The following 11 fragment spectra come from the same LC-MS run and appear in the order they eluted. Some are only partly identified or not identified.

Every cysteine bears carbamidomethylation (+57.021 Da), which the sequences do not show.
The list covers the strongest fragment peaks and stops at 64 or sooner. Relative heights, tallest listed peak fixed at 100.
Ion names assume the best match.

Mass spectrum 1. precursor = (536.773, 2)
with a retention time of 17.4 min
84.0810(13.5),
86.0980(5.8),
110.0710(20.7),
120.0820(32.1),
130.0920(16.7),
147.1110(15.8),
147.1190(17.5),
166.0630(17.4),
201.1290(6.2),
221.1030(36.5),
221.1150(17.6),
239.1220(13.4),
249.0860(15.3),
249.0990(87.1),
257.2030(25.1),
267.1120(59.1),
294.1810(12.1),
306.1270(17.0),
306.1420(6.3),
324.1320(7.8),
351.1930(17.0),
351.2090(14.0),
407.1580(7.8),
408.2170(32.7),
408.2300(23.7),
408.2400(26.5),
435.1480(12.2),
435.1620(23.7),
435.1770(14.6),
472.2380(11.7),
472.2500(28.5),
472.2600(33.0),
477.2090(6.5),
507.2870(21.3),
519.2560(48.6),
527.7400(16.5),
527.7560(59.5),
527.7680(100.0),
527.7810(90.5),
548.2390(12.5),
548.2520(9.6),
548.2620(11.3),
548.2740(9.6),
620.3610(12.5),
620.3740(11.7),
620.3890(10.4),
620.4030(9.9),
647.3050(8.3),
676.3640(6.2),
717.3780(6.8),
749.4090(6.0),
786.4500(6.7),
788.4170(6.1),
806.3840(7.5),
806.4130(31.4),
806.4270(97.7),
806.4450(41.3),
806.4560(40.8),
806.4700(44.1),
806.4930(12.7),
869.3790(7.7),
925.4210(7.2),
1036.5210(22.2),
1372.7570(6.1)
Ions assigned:
imm K-NH3 84.08
imm L/I 86.10
imm H 110.07
imm F 120.08
y1 147.11
b2-H2O 249.10
b2 267.11
y2 294.18
b3 324.13
y3 351.21
y4 408.23
b4-H2O 435.16
y9++ 472.25
y5 507.29
prec-H2O++ 527.77
b5-H2O 548.25
y6 620.37
b6-H2O 647.31
y7 749.41
y8-H2O 788.42
y8 806.45
Call: EHGELVGGFK - 0.99

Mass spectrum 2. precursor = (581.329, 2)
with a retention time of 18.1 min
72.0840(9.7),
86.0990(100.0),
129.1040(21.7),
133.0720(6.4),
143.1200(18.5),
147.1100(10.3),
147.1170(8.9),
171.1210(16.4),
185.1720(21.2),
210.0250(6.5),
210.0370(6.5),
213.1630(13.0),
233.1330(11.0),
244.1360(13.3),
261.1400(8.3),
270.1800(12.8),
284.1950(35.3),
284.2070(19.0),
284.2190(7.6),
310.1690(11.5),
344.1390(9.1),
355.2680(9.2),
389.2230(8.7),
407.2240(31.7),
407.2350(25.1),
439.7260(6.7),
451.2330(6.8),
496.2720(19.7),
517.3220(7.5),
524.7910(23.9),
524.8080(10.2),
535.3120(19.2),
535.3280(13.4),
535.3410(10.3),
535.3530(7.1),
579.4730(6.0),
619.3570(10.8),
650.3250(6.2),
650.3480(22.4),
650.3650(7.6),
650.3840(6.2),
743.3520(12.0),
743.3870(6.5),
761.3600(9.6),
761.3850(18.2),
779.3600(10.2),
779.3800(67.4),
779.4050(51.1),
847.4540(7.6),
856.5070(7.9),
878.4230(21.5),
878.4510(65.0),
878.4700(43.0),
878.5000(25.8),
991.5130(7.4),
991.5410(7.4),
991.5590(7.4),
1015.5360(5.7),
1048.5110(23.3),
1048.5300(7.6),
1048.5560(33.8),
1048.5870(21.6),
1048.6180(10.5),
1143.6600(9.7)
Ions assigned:
imm L/I 86.10
a2 143.12
y1 147.11
internal-GLV 270.18
b3 284.20
y2 310.17
y3 407.22
y7++ 439.73
y8++ 496.27
y9++ 524.79
y4 535.33
y5 650.35
y6-H2O 761.39
y6 779.41
y7 878.47
y8 991.54
b9 1015.54
y9 1048.56
Call: LGLVEDKPYK - 0.99

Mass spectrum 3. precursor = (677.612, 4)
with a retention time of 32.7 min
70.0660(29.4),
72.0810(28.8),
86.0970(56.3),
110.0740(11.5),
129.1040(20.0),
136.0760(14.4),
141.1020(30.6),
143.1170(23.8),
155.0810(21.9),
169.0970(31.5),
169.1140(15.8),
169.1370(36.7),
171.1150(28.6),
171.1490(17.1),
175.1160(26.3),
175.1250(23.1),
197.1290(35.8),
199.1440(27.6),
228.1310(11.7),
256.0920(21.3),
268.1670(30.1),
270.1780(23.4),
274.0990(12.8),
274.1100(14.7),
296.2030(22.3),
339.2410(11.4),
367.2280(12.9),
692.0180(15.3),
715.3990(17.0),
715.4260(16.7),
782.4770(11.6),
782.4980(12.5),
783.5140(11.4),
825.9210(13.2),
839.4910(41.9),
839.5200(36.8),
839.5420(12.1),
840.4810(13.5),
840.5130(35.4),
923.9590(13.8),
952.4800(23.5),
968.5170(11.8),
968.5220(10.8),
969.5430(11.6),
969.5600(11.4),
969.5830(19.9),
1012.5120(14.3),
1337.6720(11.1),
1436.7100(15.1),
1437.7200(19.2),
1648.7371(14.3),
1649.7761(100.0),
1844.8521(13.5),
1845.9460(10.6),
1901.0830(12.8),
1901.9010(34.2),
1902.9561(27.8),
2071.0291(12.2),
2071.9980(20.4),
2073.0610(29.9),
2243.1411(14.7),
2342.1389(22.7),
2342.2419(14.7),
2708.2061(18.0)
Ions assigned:
imm P 70.07
imm V 72.08
imm L/I 86.10
imm Y 136.08
a2 141.10
b2 169.10
y1 175.12
b3 268.17
a4 339.24
b4 367.23
y6 715.43
y12 1436.71
y12 isotope 1437.72
y17 1901.90
Call: APVVVAVGLGPVPDKEDAYDAEALRR - 0.90

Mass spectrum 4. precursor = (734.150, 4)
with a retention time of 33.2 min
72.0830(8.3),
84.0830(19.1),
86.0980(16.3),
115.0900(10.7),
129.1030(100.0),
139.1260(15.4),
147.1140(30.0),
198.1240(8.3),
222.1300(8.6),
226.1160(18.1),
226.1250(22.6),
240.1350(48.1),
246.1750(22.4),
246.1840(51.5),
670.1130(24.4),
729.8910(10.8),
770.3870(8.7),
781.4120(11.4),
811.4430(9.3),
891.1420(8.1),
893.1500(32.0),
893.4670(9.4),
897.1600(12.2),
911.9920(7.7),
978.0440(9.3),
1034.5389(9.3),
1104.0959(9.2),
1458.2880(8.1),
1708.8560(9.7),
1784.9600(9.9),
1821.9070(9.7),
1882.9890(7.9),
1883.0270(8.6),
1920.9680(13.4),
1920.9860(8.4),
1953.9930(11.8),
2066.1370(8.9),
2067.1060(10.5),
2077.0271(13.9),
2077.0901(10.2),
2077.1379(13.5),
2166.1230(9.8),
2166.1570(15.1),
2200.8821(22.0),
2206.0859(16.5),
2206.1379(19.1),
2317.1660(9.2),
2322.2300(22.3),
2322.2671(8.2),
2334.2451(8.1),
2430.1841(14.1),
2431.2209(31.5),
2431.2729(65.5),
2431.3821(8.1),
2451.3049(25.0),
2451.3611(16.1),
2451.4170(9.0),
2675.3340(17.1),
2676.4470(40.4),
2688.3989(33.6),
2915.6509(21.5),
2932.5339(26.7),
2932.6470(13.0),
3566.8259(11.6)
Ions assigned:
imm V 72.08
imm L/I 86.10
y1-H2O 129.10
y1 147.11
b2-H2O 240.14
y2 246.18
prec-NH3++++ 729.89
b10-NH3 1034.54
y17 1883.03
y19 2067.11
b20-NH3 2077.03
y22 2322.27
y23 2451.36
y25 2676.45
b25 2688.40
Call: EKPQEGVVLAVGPGRFENGERLPLDVK - 0.90

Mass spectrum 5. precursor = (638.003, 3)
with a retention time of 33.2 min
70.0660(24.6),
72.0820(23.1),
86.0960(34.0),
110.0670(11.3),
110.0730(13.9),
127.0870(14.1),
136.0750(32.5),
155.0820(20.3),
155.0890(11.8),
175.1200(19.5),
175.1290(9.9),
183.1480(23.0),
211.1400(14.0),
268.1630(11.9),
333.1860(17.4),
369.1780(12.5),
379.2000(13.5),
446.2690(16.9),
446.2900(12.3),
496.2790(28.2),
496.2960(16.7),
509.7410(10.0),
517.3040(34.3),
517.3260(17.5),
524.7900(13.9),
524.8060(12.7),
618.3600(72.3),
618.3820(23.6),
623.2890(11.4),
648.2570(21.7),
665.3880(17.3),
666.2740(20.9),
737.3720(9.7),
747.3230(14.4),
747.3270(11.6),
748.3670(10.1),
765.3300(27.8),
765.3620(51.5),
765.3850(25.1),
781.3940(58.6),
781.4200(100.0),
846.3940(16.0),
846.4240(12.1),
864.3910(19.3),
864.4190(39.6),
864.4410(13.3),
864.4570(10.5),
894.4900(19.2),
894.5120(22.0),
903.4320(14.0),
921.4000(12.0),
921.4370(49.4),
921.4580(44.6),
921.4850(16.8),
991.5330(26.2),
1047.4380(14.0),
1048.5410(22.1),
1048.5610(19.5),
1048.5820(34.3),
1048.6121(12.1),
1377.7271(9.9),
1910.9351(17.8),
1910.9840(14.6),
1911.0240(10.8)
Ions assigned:
imm P 70.07
imm V 72.08
imm L/I 86.10
imm H 110.07
internal-GP-CO 127.09
imm Y 136.08
internal-GP 155.08
y1 175.12
internal-GPL 268.16
y3 333.19
y4 446.27
y9++ 496.28
y5 517.30
y10++ 524.79
y6 618.36
b6 666.27
b7 765.36
b15-H2O++ 781.39
y7 781.42
b8-H2O 846.42
b8 864.42
y8 894.51
b9-H2O 903.43
b9 921.44
y10 1048.58
Call: QLHGDDVVGPLYTALGTR - 0.99

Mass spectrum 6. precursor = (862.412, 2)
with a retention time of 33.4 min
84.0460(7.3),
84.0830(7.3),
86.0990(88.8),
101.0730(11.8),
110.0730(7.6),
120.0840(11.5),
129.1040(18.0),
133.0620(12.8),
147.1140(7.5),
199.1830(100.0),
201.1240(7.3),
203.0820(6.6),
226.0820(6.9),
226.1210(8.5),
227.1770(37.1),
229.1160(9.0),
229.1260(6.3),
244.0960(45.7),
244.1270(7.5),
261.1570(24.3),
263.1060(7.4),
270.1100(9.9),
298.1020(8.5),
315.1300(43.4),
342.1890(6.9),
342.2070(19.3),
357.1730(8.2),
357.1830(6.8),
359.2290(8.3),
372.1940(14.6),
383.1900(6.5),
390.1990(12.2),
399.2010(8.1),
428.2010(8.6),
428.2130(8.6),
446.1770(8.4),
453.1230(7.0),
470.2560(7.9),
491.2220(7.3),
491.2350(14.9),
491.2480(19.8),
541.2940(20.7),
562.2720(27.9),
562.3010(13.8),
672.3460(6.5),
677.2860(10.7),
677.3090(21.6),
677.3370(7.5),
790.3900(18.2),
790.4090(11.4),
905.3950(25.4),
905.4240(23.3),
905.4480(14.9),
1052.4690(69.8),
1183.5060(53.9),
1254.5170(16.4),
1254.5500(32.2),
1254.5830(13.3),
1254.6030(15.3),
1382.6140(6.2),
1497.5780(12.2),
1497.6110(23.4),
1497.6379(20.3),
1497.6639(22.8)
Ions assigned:
imm E-H2O 84.05
imm L/I 86.10
y1-H2O 129.10
y1 147.11
a2 199.18
b2 227.18
internal-DQ 244.10
y2-NH3 244.13
y2 261.16
internal-FD 263.11
internal-DQA 315.13
b3 342.21
y3-H2O 372.19
y3 390.20
internal-IDQA 428.21
b4 470.26
y4 491.25
b5 541.29
y5 562.27
b6 672.35
y6 677.31
y7 790.39
y8 905.42
y9 1052.47
y11 1254.58
y12 1382.61
y13 1497.66
Call: LIDQAMFDLDATENK - 0.99

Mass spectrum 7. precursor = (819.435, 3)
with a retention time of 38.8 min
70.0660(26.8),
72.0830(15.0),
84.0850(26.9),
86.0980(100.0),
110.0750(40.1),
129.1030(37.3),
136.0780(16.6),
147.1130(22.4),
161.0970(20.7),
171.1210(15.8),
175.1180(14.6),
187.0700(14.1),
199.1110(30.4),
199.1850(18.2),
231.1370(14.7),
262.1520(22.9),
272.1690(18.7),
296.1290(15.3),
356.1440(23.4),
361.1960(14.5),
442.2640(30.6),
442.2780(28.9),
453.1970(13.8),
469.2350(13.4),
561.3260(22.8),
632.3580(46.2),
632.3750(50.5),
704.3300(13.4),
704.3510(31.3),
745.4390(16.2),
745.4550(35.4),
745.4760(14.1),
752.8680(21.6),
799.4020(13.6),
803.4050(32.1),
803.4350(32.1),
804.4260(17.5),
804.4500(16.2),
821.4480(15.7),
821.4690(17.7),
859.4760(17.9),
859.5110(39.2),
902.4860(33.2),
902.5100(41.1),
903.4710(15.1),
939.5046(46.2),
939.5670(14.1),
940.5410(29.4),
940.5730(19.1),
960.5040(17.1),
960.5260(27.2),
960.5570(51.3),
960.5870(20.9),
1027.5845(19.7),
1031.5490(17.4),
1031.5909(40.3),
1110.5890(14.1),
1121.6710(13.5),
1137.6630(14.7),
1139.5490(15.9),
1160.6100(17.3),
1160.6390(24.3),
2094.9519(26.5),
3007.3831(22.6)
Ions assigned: nothing assigned
Call: no reliable match

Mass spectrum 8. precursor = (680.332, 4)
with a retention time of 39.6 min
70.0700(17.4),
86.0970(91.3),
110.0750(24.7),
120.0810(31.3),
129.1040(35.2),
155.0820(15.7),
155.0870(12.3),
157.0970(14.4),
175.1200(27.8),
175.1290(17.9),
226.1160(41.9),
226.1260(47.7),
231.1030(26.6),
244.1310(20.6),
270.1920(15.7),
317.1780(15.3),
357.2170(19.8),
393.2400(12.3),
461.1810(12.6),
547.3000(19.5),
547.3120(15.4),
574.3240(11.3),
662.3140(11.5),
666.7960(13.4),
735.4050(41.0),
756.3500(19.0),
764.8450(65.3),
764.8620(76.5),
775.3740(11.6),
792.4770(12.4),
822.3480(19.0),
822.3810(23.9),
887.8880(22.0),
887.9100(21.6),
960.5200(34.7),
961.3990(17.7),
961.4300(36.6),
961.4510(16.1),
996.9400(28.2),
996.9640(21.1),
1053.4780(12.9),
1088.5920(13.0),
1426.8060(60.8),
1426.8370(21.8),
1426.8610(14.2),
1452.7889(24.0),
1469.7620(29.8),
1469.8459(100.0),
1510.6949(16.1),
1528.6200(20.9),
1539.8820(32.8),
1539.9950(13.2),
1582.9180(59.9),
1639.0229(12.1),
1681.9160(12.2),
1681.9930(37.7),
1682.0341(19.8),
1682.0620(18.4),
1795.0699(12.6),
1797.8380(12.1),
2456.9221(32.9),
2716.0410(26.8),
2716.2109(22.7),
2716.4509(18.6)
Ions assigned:
imm L/I 86.10
imm F 120.08
a2 129.10
b2 157.10
y1 175.12
y11++ 666.80
y13-NH3++ 756.35
y13++ 764.86
y14++ 822.38
y15++ 887.89
y16++ 961.43
y17++ 996.94
y18++ 1053.48
b14-H2O 1469.76
y13-H2O 1510.69
Call: GVIITELAFMDPVTTHCGVCEGRR - 0.90

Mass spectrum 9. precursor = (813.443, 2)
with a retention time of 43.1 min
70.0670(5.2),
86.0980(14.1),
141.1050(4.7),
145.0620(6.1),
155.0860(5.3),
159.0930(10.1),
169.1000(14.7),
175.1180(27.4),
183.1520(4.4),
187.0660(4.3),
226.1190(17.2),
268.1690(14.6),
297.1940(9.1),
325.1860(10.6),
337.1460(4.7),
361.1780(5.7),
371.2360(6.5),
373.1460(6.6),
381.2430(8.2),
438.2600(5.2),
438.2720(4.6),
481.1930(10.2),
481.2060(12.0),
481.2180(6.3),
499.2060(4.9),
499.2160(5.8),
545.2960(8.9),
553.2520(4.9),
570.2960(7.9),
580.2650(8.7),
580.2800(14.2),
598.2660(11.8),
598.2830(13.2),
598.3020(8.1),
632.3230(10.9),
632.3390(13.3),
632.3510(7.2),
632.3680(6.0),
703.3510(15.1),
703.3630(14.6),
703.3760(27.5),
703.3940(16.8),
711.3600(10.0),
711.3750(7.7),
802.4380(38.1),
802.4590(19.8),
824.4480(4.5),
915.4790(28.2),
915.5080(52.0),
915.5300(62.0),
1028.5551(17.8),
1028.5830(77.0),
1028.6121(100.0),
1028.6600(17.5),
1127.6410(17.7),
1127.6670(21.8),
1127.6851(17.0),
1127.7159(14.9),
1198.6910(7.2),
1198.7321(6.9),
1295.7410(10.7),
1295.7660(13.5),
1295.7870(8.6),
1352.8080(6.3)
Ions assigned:
imm P 70.07
imm L/I 86.10
b2 145.06
y1 175.12
internal-GPA 226.12
internal-GPAV 325.19
y3 361.18
b6-H2O 481.21
b6 499.22
y5 545.30
b7-H2O 580.28
b7 598.28
y6 632.34
y7 703.38
b8 711.36
y8 802.44
b9 824.45
y9 915.53
y10 1028.61
y11 1127.69
y12 1198.73
y13 1295.77
y14 1352.81
Call: SGEGPAVILVASALADR - 0.99

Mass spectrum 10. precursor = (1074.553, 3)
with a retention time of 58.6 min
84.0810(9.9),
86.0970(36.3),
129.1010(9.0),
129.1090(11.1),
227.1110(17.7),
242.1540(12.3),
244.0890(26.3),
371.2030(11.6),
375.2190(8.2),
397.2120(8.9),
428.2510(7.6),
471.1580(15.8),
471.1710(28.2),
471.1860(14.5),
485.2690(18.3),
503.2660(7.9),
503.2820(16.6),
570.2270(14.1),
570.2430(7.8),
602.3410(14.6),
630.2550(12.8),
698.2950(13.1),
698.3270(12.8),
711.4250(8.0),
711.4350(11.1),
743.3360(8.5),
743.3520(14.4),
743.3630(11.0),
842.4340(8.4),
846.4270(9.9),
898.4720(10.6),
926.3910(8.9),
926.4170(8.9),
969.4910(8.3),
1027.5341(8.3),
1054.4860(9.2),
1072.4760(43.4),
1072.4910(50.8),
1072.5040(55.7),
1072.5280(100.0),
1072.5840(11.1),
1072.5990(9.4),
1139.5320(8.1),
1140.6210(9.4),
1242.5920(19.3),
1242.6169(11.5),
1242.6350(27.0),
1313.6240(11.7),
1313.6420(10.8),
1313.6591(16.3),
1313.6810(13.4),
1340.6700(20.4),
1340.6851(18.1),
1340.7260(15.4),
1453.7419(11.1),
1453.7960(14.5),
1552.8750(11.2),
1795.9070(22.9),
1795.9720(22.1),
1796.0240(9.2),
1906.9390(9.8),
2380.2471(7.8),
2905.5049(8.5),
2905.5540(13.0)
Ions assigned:
imm K-NH3 84.08
imm L/I 86.10
y1-H2O 129.10
y3 375.22
internal-PEED 471.17
y4-H2O 485.27
y4 503.28
internal-PEEDV 570.24
y5 602.34
internal-PEEDVQ 698.30
b7 743.35
b8 842.43
y7 846.43
b17++ 898.47
b10 1027.53
y9-H2O 1054.49
y9 1072.50
b11 1140.62
y11 1242.62
y12 1313.66
b13 1340.73
b14 1453.80
b15 1552.88
b17 1795.97
y22 2380.25
Call: AATQEEIVKGLAEIVNEIAGIPEEDVQLDK - 0.99

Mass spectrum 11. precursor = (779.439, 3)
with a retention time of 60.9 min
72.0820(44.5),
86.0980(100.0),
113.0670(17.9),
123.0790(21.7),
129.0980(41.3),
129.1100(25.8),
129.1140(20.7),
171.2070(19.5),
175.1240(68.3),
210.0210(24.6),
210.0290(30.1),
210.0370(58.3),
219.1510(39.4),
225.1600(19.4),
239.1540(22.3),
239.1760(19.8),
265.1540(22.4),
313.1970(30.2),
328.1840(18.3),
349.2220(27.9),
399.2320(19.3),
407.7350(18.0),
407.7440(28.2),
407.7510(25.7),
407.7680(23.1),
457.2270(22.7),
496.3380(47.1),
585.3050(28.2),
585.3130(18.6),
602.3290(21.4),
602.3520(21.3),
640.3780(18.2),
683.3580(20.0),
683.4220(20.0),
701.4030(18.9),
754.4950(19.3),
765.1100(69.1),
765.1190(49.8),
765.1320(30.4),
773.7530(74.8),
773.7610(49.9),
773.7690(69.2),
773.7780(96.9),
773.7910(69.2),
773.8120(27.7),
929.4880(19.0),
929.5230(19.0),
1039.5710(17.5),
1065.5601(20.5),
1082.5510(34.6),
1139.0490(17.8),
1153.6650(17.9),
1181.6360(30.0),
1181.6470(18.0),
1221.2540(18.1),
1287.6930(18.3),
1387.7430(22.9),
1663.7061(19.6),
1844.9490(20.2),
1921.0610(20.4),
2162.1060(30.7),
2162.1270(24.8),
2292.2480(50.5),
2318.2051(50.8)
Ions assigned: nothing assigned
Call: unknown

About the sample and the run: Species of origin: Streptomyces globisporus. The sample: material: mycelium; setting: rhizosphere isolate of wild medicinal plants; medium: ISP-4 broth; time: 3 days growth; extract: intracellular proteins, tryptic digest. Proteins were digested with trypsin. The mass spectrometer used for acquisition was TripleTOF 5600.